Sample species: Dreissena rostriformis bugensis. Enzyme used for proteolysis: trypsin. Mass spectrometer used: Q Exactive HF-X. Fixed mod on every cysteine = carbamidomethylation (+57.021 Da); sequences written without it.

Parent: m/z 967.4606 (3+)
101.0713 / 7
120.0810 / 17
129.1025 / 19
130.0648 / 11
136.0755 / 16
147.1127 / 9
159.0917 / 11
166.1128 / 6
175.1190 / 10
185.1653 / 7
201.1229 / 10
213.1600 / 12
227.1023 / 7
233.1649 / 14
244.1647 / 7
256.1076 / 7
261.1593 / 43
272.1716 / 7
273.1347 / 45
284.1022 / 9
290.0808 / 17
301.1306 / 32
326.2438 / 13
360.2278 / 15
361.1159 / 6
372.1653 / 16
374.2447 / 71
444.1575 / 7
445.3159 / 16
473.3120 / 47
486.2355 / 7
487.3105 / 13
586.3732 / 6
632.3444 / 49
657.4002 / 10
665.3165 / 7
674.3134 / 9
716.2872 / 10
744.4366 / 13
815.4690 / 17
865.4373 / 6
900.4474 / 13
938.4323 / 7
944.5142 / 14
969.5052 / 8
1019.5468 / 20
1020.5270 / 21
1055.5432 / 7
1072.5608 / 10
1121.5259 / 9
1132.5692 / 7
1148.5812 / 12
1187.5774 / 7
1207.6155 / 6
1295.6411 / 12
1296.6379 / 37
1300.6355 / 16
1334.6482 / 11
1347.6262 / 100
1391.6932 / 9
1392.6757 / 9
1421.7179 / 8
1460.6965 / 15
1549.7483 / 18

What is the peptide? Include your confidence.
NWADASTNIQHISAGFDQEASAVLQAR
Confidence in the match: strong, 90%
Competing matches: none

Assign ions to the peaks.
101.07 (imm Q), 120.08 (imm F), 159.09 (imm W), 175.12 (y_1), 273.13 (a_2), 284.10 (b_2-17), 301.13 (b_2), 372.17 (b_3), 586.37 (y_5), 657.40 (y_6), 744.44 (y_7), 815.47 (y_8), 900.45 (y_17^2), 944.51 (y_9), 1055.54 (y_10-17), 1072.56 (y_10), 1207.62 (y_23^2), 1300.64 (y_25^2), 1334.65 (y_12), 1391.69 (y_13), 1549.75 (y_15)

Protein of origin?
Protein transport protein SEC23 (DPMN_096295, A0A9D4L8G5, Dreissena polymorpha), residues 504 to 530.

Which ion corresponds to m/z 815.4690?
m/z 815.4690 is labelled y_8, which refers to the last 8 residues (ASAVLQAR), charge 1+.

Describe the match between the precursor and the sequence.
The theoretical m/z is 967.4689, which gives an error of -8.6 ppm.

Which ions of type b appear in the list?
b2 and b3.